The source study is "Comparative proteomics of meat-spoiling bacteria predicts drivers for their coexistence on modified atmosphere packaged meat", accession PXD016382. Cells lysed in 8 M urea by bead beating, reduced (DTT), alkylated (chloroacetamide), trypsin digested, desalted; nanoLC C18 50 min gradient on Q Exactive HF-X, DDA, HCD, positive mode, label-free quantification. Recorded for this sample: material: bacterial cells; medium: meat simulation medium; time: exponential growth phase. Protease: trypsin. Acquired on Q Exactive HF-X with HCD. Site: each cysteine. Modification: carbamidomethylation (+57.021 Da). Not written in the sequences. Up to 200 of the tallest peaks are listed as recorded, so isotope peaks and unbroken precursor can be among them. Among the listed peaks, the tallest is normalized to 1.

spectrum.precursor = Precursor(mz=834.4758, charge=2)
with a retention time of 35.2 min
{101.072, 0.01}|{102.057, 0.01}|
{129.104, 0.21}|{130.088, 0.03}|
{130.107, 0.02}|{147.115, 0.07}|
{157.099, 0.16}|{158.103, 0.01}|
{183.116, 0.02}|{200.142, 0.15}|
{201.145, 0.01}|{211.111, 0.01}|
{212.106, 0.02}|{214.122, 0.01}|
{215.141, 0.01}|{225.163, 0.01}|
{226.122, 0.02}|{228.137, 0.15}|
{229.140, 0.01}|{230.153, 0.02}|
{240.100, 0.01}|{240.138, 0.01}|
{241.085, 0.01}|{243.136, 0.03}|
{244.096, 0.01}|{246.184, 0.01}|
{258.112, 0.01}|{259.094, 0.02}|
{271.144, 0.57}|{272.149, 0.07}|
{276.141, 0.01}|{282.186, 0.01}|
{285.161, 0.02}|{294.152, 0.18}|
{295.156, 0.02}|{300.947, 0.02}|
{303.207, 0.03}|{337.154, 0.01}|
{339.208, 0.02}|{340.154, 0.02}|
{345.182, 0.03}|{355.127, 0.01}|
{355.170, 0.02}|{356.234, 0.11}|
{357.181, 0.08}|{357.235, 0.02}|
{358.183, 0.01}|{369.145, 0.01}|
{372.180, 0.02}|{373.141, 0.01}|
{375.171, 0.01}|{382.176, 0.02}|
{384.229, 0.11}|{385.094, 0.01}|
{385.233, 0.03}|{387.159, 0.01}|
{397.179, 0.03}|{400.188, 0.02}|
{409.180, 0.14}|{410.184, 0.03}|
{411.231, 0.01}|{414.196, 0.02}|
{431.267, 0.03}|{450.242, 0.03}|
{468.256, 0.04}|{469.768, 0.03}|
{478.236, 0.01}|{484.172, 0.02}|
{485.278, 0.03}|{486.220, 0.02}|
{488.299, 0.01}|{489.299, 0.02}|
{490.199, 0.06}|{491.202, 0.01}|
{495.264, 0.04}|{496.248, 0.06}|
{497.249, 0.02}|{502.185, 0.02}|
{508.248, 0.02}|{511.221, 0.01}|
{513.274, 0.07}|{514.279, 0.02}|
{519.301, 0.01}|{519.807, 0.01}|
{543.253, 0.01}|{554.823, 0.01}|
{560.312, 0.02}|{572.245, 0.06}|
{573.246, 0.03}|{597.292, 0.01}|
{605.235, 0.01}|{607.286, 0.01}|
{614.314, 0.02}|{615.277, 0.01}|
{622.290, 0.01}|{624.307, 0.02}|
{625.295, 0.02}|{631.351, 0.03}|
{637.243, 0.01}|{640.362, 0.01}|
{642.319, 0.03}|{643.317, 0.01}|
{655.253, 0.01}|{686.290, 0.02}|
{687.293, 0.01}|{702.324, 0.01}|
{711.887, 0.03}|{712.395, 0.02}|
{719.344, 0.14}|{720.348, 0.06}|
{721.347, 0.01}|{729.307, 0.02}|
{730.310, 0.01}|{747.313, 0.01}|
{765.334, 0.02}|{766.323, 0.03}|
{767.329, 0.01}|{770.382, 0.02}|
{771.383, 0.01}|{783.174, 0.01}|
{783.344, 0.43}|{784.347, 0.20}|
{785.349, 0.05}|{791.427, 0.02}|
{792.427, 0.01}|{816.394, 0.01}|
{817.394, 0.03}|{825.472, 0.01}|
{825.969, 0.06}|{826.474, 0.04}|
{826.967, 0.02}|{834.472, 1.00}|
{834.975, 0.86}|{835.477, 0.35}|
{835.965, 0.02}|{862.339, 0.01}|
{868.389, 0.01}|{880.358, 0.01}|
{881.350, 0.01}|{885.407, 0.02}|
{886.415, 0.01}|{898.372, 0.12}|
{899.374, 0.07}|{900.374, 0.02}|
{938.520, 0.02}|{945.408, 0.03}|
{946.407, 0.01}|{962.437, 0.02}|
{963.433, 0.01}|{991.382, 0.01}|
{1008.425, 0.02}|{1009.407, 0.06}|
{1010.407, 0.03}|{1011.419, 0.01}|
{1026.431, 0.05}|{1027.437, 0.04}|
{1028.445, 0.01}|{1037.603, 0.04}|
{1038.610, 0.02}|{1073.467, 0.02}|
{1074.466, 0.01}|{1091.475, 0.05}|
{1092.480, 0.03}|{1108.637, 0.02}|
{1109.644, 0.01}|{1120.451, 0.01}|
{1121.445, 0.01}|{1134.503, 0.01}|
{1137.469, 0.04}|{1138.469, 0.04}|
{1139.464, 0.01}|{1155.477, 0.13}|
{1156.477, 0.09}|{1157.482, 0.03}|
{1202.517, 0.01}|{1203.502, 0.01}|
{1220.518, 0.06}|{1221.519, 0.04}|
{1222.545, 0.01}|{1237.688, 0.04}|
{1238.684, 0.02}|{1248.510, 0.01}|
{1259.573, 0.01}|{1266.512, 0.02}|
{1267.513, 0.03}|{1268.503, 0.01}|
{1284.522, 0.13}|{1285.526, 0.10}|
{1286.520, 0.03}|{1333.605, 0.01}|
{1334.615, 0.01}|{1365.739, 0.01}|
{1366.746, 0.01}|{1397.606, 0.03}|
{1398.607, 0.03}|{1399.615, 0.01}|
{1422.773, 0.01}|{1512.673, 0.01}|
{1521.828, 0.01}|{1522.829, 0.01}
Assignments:
immonium Q: 101.072
immonium E: 102.057
y1-H2O: 129.104
y1-NH3: 130.088
y1-H2O M+1: 130.107
y1: 147.115
y2: 246.184
y3: 303.207
y4: 431.267
b8++: 469.768
b9++: 519.301
b9++ M+1: 519.807
b10++: 554.823
y5: 560.312
y6: 631.351
b5: 640.362
b13++: 711.887
b13++ M+1: 712.395
prec-H2O++: 825.472
prec-NH3++: 825.969
prec-NH3++ M+1: 826.474
prec++: 834.472
prec++ M+1: 834.975
prec++ M+2: 835.477
b8: 938.520
b9: 1037.603
b9 M+1: 1038.610
b10: 1108.637
b10 M+1: 1109.644
b11: 1237.688
b11 M+1: 1238.684
b12: 1365.739
b12 M+1: 1366.746
b13: 1422.773
b14: 1521.828
b14 M+1: 1522.829
Putative peptide: RQQQVLNAVAEQGVK
Posterior probability: 0.90
PTMs: none; Elemental formula: C70H122N24O23; Theoretical neutral mass: 1666.9115 Da; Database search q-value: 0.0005